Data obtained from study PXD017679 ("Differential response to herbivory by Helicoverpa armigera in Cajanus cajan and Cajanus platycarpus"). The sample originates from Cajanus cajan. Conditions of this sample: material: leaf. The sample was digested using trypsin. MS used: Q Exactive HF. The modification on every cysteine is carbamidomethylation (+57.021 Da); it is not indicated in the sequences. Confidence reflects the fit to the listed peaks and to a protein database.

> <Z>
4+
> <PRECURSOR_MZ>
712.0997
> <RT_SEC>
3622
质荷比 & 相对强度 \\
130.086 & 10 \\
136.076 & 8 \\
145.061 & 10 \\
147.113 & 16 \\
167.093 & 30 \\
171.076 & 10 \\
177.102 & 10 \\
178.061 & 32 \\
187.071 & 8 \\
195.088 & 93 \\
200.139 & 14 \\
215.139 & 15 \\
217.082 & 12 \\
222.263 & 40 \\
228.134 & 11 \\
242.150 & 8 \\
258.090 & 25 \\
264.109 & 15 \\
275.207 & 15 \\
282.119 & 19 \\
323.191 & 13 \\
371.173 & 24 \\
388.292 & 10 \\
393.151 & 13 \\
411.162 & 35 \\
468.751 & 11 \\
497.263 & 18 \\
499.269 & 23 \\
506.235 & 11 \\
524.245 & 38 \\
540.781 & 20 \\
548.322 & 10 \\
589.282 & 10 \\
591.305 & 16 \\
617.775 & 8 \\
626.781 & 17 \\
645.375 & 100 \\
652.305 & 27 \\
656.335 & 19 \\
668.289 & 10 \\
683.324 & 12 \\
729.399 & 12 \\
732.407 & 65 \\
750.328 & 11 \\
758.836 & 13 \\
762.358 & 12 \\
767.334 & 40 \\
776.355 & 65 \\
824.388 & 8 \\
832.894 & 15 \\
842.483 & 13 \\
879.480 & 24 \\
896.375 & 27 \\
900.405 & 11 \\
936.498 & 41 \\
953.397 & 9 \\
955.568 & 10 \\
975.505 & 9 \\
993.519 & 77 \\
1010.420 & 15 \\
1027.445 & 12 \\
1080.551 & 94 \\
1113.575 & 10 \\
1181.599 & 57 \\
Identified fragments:
147.113	y(1)+
275.207	y(2)+
388.292	y(3)+
548.322	y(4)+
645.375	y(5)+
323.191	y(5)++
732.407	y(6)+
879.480	y(7)+
936.498	y(8)+
468.751	y(8)++
993.519	y(9)+
497.263	y(9)++
1080.551	y(10)+
540.781	y(10)++
1181.599	y(11)+
591.305	y(11)++
975.505	y(19)++
195.088	b(2)+
282.119	b(3)+
411.162	b(4)+
524.245	b(5)+
652.305	b(6)+
767.334	b(7)+
896.375	b(8)+
953.397	b(9)+
1010.420	b(10)+
626.781	b(12)++
683.324	b(13)++
776.355	b(15)++
832.894	b(16)++
589.282	b(17)+++
130.086	y(1)-NH3+
264.109	b(3)-H2O+
393.151	b(4)-H2O+
506.235	b(5)-H2O+
617.775	b(12)-H2O++
824.388	b(16)-NH3++
167.093	a(2)+
145.061	int. SG
187.071	int. EG
200.139	int. NI-CO
215.139	int. IT
217.082	int. SE
228.134	int. NI
242.150	int. IQ
258.090	int. PC
371.173	int. PCL
499.269	int. PCLK
Candidate: GHSEIQDEGGKNIGEITSGGFSPCLKK
Est. probability: 99%
Alternative assignments: nothing close
Modified residues: only the fixed ones | Elemental formula: C120H193N35O43S | Theoretical neutral mass: 2844.3712 Da | Share of listed intensity explained: 84% | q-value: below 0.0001 | Protein match: Aminomethyltransferase (KK1_004552, A0A151STU4) | Residues: 336-362 | Organism: Cajanus cajan | Precursor neutral mass: 2844.370 Da | Order not fixed by the main ion series: G1-H2, K11-N12, G14-E15